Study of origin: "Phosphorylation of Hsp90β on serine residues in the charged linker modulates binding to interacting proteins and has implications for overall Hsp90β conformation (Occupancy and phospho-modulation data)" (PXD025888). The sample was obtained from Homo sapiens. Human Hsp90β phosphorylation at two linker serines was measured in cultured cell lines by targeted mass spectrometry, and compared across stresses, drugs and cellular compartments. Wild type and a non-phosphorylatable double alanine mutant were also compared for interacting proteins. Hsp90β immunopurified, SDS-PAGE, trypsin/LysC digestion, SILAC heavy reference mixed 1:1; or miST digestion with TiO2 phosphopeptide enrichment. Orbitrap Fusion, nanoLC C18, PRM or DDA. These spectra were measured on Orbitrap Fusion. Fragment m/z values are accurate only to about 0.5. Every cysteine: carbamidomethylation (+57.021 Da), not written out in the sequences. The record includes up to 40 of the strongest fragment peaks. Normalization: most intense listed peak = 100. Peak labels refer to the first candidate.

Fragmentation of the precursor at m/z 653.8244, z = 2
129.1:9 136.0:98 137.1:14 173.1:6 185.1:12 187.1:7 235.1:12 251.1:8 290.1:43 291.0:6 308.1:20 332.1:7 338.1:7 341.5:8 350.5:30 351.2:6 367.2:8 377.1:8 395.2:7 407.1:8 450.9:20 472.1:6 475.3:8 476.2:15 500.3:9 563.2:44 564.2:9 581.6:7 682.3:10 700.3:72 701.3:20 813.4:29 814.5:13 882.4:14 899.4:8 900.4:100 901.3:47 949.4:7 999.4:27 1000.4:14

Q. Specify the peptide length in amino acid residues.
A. Length: 12 residues.

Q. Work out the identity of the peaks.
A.
185.1 → y1
332.1 → y2
563.2 → y5
700.3 → y6
350.5 → y6(2+)
813.4 → y7
900.4 → y8
999.4 → y9
500.3 → y9(2+)
581.6 → y10(2+)
308.1 → b3
407.1 → b4
682.3 → y6-18
341.5 → y6-18(2+)
882.4 → y8-18
290.1 → b3-18
450.9 → y8(2+) or b9-18(2+)
476.2 → y4 or b5-18
136.0 → Y immonium
564.2 → y5 isotope
701.3 → y6 isotope
814.5 → y7 isotope
901.3 → y8 isotope
1000.4 → y9 isotope

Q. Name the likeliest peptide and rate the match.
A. GSYVSIHSSGFR[Label:13C(6)15N(4)]
Reliability: 99%